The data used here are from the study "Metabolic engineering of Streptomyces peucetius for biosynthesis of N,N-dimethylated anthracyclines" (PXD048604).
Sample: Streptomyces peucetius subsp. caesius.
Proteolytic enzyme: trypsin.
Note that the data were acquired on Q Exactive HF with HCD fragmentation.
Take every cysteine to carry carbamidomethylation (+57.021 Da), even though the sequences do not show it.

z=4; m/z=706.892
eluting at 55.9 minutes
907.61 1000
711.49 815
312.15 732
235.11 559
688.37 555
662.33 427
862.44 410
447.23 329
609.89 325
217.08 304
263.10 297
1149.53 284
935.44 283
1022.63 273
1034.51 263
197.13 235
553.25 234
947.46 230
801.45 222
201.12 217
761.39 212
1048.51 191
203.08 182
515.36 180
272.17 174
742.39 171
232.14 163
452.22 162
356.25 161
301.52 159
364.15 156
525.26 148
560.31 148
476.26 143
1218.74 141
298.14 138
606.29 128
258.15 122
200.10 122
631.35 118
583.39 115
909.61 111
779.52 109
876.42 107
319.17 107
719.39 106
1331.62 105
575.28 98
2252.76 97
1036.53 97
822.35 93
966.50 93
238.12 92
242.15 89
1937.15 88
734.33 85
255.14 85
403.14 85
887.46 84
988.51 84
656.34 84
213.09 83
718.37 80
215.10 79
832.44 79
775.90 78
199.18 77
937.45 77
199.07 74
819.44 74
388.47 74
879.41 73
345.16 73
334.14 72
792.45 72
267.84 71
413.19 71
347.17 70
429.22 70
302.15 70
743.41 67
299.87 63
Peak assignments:
  203.08 b2
  312.15 internal PVD
  345.16 b4
  356.25 y6²⁺
  515.36 y4
  525.26 a6
  553.25 b6
  575.28 b12²⁺
  609.89 y11²⁺
  711.49 y6
  822.35 b9
  907.61 y8
  935.44 b10
  1022.63 y9
  1034.51 b11
  1048.51 b22-H2O²⁺
  1149.53 b12
  1218.74 y11
  1331.62 b14-H2O
Peptide matches:
1. AMAAAHPDGIVDLSVGTPVDPVPVVIRK	90%
Modified residues: none | Elemental formula: C126H210N34O37S | Calculated monoisotopic mass: 2823.5317 Da | Intensity explained: 38% | Backbone bonds with an ion: 12 of 27 | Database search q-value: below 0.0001 | Order not shown by the fragments: A1-M2, A5-H6, P7-G9, L13-T17, P18-V19, P21-V22, P23-V24, V25-K28